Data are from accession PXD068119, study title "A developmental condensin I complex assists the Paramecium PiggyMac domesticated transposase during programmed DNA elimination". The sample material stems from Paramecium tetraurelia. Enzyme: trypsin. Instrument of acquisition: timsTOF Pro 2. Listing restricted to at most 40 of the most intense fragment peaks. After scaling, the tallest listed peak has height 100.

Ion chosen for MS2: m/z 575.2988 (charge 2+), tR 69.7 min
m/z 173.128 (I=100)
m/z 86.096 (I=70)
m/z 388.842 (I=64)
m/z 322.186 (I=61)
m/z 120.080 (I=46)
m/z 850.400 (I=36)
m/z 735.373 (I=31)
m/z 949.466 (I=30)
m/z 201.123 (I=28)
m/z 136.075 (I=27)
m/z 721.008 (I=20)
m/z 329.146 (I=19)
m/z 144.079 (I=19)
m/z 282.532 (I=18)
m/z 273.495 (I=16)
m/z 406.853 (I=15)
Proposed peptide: SIVDALNDFR
Chance of being right: 90%
Other candidates: none close
Elemental formula: C50H80N14O17; Matched intensity: 67%; Cleavages seen: 4 of 9; Residues the ladder does not order: S1-I2, A5-D8, F9-R10
Fragment matches: {"imm. L/I": 86.096, "imm. F": 120.080, "a2": 173.128, "b2": 201.123, "y2": 322.186, "y6": 735.373, "y7": 850.400, "y8": 949.466}